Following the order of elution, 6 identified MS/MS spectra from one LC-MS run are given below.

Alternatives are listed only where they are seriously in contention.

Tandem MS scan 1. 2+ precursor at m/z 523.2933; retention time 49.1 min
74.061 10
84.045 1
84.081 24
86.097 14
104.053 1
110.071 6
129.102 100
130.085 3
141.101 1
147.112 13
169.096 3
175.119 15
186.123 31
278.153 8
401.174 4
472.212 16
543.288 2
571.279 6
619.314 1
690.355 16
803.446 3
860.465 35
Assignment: GKGLAQNVMK (firm)
Modified residues: none | Chemical formula: C44H80N14O13S | Backbone bonds with an ion: 6 of 9
Peak assignments:
m/z 84.045: immonium Q-NH3
m/z 84.081: immonium K-NH3
m/z 86.097: immonium L/I
m/z 104.053: immonium M
m/z 129.102: y1-H2O
m/z 130.085: y1-NH3
m/z 147.112: y1
m/z 169.096: b2-NH3
m/z 186.123: b2
m/z 278.153: y2
m/z 619.314: y5
m/z 690.355: y6
m/z 803.446: y7
m/z 860.465: y8

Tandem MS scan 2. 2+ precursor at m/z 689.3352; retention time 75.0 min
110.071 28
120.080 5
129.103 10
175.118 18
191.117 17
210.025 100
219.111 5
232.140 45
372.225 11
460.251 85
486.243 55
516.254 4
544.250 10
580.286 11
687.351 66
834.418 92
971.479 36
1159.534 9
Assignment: AFSTHFANQAAGR (firm)
Modified residues: none | Chemical formula: C60H88N20O18 | Backbone bonds with an ion: 6 of 12
Peak assignments:
m/z 110.071: immonium H
m/z 120.080: immonium F
m/z 175.118: y1
m/z 191.117: a2
m/z 219.111: b2
m/z 232.140: y2
m/z 486.243: y9²⁺
m/z 516.254: a5
m/z 544.250: b5
m/z 580.286: y11²⁺
m/z 687.351: y7
m/z 834.418: y8
m/z 971.479: y9

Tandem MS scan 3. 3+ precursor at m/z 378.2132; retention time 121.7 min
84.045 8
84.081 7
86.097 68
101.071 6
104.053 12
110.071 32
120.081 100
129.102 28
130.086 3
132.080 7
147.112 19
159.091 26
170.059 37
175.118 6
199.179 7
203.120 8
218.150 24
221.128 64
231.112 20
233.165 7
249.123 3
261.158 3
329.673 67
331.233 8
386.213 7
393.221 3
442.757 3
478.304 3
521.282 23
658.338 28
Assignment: TFLIHQFAR (firm)
Modified residues: none | Chemical formula: C54H81N15O12 | Backbone bonds with an ion: 6 of 8
Peak assignments:
m/z 84.045: immonium Q-NH3
m/z 86.097: immonium L/I
m/z 101.071: immonium Q
m/z 110.071: immonium H
m/z 120.081: immonium F
m/z 175.118: y1
m/z 221.128: a2
m/z 231.112: b2-H2O
m/z 233.165: internal FL-CO
m/z 249.123: b2
m/z 261.158: internal FL
m/z 329.673: y5²⁺
m/z 386.213: y6²⁺
m/z 393.221: y3
m/z 442.757: y7²⁺
m/z 521.282: y4
m/z 658.338: y5

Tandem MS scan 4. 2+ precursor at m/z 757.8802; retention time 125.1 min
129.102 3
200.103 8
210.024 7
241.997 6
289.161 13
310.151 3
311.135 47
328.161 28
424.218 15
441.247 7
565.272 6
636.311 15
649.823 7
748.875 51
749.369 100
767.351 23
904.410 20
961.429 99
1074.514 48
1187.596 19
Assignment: QAQLLGHMAFEGGR (firm)
Modified residues: none | Chemical formula: C65H103N21O19S | Backbone bonds with an ion: 9 of 13
Peak assignments:
m/z 200.103: b2
m/z 289.161: y3
m/z 310.151: b3-H2O
m/z 311.135: b3-NH3
m/z 328.161: b3
m/z 424.218: b4-NH3
m/z 441.247: b4
m/z 565.272: y5
m/z 636.311: y6
m/z 649.823: y12-NH3²⁺
m/z 748.875: parent-H2O²⁺
m/z 749.369: parent-NH3²⁺
m/z 767.351: y7
m/z 904.410: y8
m/z 961.429: y9
m/z 1074.514: y10
m/z 1187.596: y11

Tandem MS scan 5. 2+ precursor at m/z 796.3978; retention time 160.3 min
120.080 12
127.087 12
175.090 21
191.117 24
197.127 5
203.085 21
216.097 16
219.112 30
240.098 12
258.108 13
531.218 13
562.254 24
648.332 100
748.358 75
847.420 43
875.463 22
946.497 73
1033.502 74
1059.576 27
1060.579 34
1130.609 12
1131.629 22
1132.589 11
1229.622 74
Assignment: AFGSPVWVSVGSQDR (firm)
Modified residues: none | Chemical formula: C71H106N20O22 | Backbone bonds with an ion: 7 of 14
Peak assignments:
m/z 120.080: immonium F
m/z 191.117: a2
m/z 197.127: internal PV
m/z 216.097: internal SQ
m/z 219.112: b2
m/z 562.254: y5
m/z 748.358: y7
m/z 847.420: y8
m/z 1033.502: y9
m/z 1132.589: y10
m/z 1229.622: y11

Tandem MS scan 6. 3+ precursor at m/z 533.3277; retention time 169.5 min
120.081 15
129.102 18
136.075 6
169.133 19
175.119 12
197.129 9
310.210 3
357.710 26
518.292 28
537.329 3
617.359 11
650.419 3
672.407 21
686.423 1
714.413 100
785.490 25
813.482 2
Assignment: YKAPLVLVPVTLER (good)
Modified residues: none | Chemical formula: C76H128N18O19 | Backbone bonds with an ion: 6 of 13
Peak assignments:
m/z 136.075: immonium Y
m/z 169.133: internal VP-CO
m/z 175.119: y1
m/z 197.129: internal VP
m/z 310.210: internal PLV
m/z 357.710: y6²⁺
m/z 518.292: y4
m/z 617.359: y5
m/z 672.407: b6
m/z 714.413: y6
m/z 785.490: b7
m/z 813.482: y7

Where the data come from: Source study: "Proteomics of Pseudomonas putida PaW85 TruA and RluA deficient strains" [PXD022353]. Sample species: Pseudomonas putida KT2440. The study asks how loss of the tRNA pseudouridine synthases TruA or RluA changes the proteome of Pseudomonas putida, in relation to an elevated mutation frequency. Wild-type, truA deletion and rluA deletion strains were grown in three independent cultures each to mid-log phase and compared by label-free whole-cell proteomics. Proteins were digested with trypsin. Acquired on LTQ Orbitrap XL.